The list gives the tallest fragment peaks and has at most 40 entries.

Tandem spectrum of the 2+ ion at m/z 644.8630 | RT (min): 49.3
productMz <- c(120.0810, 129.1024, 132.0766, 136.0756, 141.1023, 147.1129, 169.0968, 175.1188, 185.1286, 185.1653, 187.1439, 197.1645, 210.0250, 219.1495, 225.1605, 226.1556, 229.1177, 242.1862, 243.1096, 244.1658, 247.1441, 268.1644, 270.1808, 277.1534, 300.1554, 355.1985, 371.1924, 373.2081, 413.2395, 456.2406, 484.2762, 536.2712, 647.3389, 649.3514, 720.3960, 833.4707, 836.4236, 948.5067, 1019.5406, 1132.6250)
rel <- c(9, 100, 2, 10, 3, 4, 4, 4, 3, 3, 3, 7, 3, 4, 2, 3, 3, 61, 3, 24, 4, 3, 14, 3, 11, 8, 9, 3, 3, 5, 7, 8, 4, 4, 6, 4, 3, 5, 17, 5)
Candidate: [+57.0215]-VLADLAIYEPK
P(correct): 0.85
Close rivals: something unlisted (prob. 0.15)
Chemical formula: C60H97N13O18
Calculated monoisotopic mass: 1287.7075 Da
Explained intensity: 82%
Bond coverage: 10 of 10
Protein match: Large ribosomal subunit protein bL20m (MRPL20, Q9BYC9)
Organism: Homo sapiens
Observed mass: 1287.711 Da
Order not shown by the fragments: none
Fragment assignments: a1 = 129.1024; a2 = 242.1862; y2 = 244.1658; y9 = 1019.5406; b2 = 270.1808; internal-LAD = 300.1554; Imm-Y = 136.0756; internal-ADLA = 371.1924; y3-H2O = 355.1985; y4 = 536.2712; y6 = 720.3960; y8 = 948.5067; b4 = 456.2406; y10 = 1132.6250; y7 = 833.4707; y5 = 649.3514; y1 = 147.1129; y3 = 373.2081; y2-H2O = 226.1556; internal-LADL = 413.2395; internal-DL = 229.1177; internal-LA = 185.1286; internal-IY = 277.1534

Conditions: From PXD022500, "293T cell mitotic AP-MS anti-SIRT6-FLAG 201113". Taxon: Homo sapiens. Sample conditions: strain: HEK293T; material: cells; treatment: paclitaxel (mitotic arrest); time: mitosis; medium: DMEM with 10% fetal bovine serum; extract: anti-FLAG immunoprecipitation, in-gel digest. The proteins were cleaved with trypsin. Mass spectrometer: Q Exactive HF. Fragmentation method: HCD.